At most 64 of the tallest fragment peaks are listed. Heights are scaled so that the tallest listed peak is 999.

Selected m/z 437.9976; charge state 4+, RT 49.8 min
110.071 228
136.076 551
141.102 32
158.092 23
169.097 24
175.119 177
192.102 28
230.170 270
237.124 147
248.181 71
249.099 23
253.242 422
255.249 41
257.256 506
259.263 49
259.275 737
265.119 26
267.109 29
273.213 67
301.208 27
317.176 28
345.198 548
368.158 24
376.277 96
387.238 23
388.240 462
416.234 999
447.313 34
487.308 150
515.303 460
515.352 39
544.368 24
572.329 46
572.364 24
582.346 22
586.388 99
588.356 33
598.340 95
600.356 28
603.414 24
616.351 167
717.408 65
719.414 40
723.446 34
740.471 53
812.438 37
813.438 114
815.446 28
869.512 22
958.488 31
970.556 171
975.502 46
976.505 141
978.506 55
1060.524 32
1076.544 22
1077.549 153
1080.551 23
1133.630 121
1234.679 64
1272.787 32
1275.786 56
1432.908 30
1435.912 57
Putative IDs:
  (+229.16)-DAVTYTEHAK(+229.16)R - confident
Modifications: a TMT 6/10/11-plex tag on the N-terminus and a TMT 6/10/11-plex tag on K10 | Molecular formula: C71[13C]8H127N19[15N]2O23 | Precursor error: -0.6 ppm | Intensity explained: 61% | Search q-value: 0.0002
Explained peaks: y(1) = 175.12, y(3) = 603.41, y(4) = 740.47, y(5) = 869.51, y(6) = 970.56, y(7) = 1133.63, y(8) = 1234.68, b(1) = 345.20, b(2) = 416.23, b(3) = 515.30, b(4) = 616.35, y(1)-NH3 = 158.09, y(2)-NH3 = 515.35, y(3)-NH3 = 586.39, y(4)-NH3 = 723.45, b(4)-H2O = 598.34, a(2) = 388.24, a(3) = 487.31, a(4) = 588.36, TY-CO internal = 237.12, EH-H2O internal = 249.10, TY internal = 265.12, EH internal = 267.11, TEH internal = 368.16, imm. H = 110.07, imm. Y = 136.08, whole tag = 230.17

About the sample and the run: Species: Mytilus galloprovincialis. Sample conditions: run type: fraction series; material: gills; mixed conditions: control, solvent control (acetone) and TDCPP 10 µg/L at 7 and 28 days; extract: high pH reversed-phase peptide fraction; fraction: fraction 7. Digestion protease: trypsin. The spectra were recorded on LTQ Orbitrap Elite.